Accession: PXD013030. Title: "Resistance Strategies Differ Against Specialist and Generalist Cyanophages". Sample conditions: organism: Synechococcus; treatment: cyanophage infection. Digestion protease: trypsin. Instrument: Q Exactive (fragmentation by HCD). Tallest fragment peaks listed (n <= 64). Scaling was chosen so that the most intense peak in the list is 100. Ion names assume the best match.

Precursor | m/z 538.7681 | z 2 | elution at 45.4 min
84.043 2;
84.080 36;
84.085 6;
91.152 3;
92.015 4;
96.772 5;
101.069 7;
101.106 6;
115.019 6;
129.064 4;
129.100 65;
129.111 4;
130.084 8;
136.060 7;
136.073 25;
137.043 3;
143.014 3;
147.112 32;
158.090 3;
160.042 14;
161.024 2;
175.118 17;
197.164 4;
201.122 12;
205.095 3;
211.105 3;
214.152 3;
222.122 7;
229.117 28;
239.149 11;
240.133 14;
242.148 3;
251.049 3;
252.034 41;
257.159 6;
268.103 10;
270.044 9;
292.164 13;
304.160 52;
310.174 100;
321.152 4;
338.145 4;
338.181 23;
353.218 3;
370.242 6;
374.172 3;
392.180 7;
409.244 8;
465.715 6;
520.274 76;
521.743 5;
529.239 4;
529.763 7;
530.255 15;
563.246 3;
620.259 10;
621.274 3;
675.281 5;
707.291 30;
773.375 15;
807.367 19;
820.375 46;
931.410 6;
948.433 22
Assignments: 175.118 (y1 +R) | 304.160 (y2 +E) | 620.259 (y6) | 707.291 (y7 +S) | 820.375 (y8 +L) | 948.433 (y9 +Q) | 257.159 (b2 +KQ) | 370.242 (b3 +L) | 773.375 (b8) | 158.090 (y1-NH3) | 931.410 (y9-NH3) | 465.715 (y9-H2O(2+)) | 239.149 (b2-H2O) | 240.133 (b2-NH3) | 353.218 (b3-NH3) | 292.164 (b6-H2O(2+)) | 101.106 (a1) | 529.763 (precursor-H2O(2+)) | 530.255 (precursor-NH3(2+)) | 84.043 (imm(E-H2O)) | 84.080 (imm(K-NH3)) | 101.069 (imm(Q))
Possible identities:
1) KQLSGSGDER	0.99
Chemical formula: C42H73N15O18 | Mass error: -3.9 ppm | Explained intensity: 36% | Bonds covered: 6 of 9 | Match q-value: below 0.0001 | Precursor neutral mass: 1075.522 Da